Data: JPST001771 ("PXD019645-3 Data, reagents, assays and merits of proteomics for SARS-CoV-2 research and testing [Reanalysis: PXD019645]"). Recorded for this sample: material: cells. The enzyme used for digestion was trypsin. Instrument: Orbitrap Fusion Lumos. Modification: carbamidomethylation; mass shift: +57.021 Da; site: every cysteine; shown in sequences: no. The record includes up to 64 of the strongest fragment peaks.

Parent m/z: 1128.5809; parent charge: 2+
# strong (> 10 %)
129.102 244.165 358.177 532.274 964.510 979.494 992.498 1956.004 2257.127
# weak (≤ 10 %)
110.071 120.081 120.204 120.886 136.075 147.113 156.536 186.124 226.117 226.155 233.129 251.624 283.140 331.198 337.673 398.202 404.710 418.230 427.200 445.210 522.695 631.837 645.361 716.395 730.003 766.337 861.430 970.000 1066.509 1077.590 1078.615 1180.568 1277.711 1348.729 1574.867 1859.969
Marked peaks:
* 120.081 = imm(F)
* 129.102 = y1-H2O
* 136.075 = imm(Y)
* 147.113 = y1
* 186.124 = int(GK)
* 226.155 = y2-H2O
* 244.165 = y2
* 283.140 = b3-H2O
* 331.198 = y3
* 358.177 = int(PPY)
* 398.202 = b4
* 418.230 = y4
* 445.210 = int(PPYS)
* 532.274 = y5
* 645.361 = y6
* 716.395 = y7
* 964.510 = y9
* 970.000 = y18-NH3++
* 1077.590 = y10
* 1277.711 = y12
* 1348.729 = y13
* 1956.004 = y18
Candidate sequences:
* DGKPPYSYASLITFAINSSPK (prob. 0.99)
Modifications: none; Molecular formula: C104H158N24O32; Error: -0.1 ppm; Intensity explained: 69%; Neutral mass: 2255.147 Da; Order not fixed by the main ion series: D1-K3, P5-Y8, S10-L11, T13-F14